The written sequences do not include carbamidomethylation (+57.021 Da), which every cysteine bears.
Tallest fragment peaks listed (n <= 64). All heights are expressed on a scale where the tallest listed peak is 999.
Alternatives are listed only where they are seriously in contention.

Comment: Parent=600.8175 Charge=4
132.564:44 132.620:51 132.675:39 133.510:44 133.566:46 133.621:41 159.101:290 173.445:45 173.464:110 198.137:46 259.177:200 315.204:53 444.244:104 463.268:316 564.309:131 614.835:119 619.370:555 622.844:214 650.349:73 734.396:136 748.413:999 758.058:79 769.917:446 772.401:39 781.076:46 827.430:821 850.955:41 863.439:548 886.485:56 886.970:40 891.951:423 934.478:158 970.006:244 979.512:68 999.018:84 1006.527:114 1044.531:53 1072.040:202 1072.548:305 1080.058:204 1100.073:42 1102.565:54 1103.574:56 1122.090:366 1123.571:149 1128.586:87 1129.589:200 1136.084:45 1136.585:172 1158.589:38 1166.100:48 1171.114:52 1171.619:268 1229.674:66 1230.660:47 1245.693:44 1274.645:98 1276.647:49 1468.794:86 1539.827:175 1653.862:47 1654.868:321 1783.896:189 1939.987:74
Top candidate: LQFGREDAAPATLELAAWERR, probability 99%
PTMs: none | Elemental formula: C106H166N32O32 | Intensity explained: 75% | Backbone bonds with an ion: 16 of 20 | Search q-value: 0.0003 | From protein: Receptor-type tyrosine-protein phosphatase S (Ptprs, B0V2N1) | Taxon: Mus musculus | Neutral mass: 2399.241 Da | Order taken from the database: F3-G4, A9-P10, L13-L15
Peaks accounted for: 159.10: z1; 259.18: c2; 315.20: z2; 444.24: z3; 463.27: c4; 564.31: z9++; 614.84: z10++; 619.37: c5; 650.35: z11++; 734.40: z13++; 748.41: c6; 769.92: z14++; 772.40: z6; 827.43: z15++; 850.96: c16++; 863.44: c7; 886.49: c17++; 891.95: z16++; 934.48: c8; 970.01: z17++; 979.51: c18++; 1072.04: z19++; 1072.55: z19++ 13C; 1102.57: c10; 1103.57: c10 13C; 1122.09: c20++; 1136.08: z20++; 1229.67: z10+H; 1274.65: c12; 1468.79: z13+H; 1539.83: z14+H; 1653.86: z15; 1654.87: z15+H; 1783.90: z16+H

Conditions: The biological source of the sample is Mus musculus. Proteins were cut into peptides with trypsin. MS/MS on LTQ Orbitrap Elite, fragmentation by ETD.